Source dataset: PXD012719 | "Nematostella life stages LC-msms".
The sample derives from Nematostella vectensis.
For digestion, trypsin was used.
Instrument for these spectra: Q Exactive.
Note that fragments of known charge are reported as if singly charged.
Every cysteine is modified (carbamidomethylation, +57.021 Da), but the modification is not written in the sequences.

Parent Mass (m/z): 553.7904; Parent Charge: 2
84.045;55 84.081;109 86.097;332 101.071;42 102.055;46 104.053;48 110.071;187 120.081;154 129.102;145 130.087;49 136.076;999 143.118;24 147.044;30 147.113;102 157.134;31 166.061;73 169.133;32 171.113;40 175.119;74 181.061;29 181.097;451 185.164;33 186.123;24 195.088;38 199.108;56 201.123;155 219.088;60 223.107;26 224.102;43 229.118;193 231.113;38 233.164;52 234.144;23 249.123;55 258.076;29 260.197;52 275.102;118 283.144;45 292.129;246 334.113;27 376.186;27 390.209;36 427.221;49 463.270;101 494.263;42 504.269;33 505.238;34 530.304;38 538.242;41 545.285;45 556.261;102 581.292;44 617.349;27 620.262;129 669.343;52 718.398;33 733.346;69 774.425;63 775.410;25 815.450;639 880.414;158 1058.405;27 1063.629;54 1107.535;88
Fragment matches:
  147.113 y_1
  260.197 y_2
  504.269 y_4
  617.349 y_5
  718.398 y_6
  815.450 y_7
  292.129 b_2
  129.102 y_1-H2O
  130.087 y_1-NH3
  275.102 b_2-NH3
  171.113 int PT-CO
  181.097 int PT-H2O
  199.108 int PT
  201.123 int ID-CO
  229.118 int ID
  427.221 int PTID
  556.261 int PTIDE
  669.343 int PTIDEI
  84.045 imm E-H2O
  84.081 imm K-NH3
  86.097 imm L/I
  101.071 imm Q
  102.055 imm E
  136.076 imm Y
Top candidate: YQPTIDEIK
Chance of being right: 99%
Runners-up: none
PTMs: none | Monoisotopic mass: 1105.5655 Da | Error: +0.6 ppm | Intensity explained: 65% | Cleavages seen: 6 of 8 | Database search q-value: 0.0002 | Source protein: Phosphoglucomutase-2 (NEMVEDRAFT_v1g163252, A7RVP4) | Protein's organism: Nematostella vectensis | Measured neutral mass: 1105.566 Da